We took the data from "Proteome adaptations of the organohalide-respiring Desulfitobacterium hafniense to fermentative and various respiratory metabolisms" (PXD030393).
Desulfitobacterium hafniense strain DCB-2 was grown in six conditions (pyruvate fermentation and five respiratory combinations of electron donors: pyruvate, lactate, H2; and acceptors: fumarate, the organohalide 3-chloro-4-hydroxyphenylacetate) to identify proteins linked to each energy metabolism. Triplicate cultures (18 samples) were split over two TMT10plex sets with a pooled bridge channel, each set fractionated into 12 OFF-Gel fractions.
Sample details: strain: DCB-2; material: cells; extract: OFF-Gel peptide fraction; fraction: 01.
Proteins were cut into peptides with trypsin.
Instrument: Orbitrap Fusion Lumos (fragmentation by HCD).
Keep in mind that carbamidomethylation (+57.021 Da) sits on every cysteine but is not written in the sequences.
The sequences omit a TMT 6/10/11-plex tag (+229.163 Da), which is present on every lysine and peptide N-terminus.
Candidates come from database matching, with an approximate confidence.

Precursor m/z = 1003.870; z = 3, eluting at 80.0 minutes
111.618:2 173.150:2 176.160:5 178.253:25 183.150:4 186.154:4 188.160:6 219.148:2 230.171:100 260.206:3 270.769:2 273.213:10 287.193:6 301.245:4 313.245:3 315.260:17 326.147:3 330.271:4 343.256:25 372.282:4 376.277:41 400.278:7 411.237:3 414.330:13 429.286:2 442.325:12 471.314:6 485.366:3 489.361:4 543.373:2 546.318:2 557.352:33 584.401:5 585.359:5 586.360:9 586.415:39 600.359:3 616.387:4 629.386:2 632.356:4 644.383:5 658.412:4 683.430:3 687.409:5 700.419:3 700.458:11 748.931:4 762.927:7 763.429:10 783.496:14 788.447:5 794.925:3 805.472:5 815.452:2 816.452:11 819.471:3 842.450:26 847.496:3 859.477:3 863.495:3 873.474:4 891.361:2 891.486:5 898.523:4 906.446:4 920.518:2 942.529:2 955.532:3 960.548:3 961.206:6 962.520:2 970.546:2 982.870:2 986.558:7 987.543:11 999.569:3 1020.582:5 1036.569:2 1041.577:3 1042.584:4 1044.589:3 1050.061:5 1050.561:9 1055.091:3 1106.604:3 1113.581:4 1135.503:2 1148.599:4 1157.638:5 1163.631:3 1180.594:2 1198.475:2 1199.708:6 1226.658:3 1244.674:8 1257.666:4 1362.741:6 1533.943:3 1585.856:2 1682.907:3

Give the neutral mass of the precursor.
3008.588 Da, found by subtracting 1.00728 from the m/z and multiplying the difference by 3.

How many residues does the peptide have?
Peptide length = 22 residues.

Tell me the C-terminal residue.
It is lysine (K).

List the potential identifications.
LVDSM(+15.99)DKPGGNISGTTDM(+15.99)NPIK (confidence 99%)

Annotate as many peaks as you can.
376.277 y1; 489.361 y2; 586.415 y3; 700.458 y4; 847.496 y5; 962.520 y6; 343.256 b1; 442.325 b2; 557.352 b3; 644.383 b4; 906.446 b6; 632.356 b7^2; 794.925 b11^2; 683.430 y4-17; 783.496 y5-64; 898.523 y6-64; 999.569 y7-64; 1157.638 y9-64; 1244.674 y10-64; 1585.856 y14-64; 1682.907 y15-64; 842.450 b6-64; 1199.708 b7-64; 315.260 a1; 414.330 a2; 616.387 a4; 326.147 internal PGGN; 230.171 intact tag

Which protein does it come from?
ABC transporter substrate-binding protein (Dhaf_2828, B8FXD3), residues 146 to 167.

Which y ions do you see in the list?
y1, y2, y3, y4, y5 and y6.

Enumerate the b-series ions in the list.
b1, b2, b3, b4, b6, b7 and b11.